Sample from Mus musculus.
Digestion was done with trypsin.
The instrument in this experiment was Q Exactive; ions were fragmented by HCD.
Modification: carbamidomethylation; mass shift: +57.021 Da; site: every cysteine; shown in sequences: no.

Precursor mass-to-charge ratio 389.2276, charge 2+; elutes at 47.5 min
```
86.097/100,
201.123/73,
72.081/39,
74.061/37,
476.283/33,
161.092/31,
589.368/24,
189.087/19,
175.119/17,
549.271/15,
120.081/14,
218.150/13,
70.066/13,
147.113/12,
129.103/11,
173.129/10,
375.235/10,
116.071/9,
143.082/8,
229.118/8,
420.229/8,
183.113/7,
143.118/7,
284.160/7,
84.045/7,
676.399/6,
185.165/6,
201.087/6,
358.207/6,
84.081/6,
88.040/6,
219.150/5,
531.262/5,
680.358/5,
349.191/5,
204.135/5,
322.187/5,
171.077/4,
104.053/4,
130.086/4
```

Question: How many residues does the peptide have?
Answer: 7 residues long.

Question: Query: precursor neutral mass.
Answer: 776.441 Da, where the mass equals 2 times (m/z − 1.00728).

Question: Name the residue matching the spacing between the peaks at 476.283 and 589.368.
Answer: A difference of 113.085 is observed; it matches leucine or isoleucine (L/I), residue mass 113.084.

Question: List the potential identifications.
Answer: TSLTSLR, 0.99

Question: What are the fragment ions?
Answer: a1 at 74.061, imm L/I at 86.097, a2 at 161.092, b2-H2O at 171.077, int SL-CO at 173.129, y1 at 175.119, int SL-H2O at 183.113, b2 at 189.087, int SL at 201.123, b3-H2O at 284.160, y3-NH3 at 358.207, y3 at 375.235, y4 at 476.283, y5 at 589.368, y6 at 676.399

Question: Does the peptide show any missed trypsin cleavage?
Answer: None were missed.

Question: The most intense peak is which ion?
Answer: Peak m/z 86.097 -> imm L/I: the immonium ion of leucine or isoleucine.

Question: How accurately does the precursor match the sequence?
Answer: The m/z calculates to 389.2269, so the error is +1.8 ppm.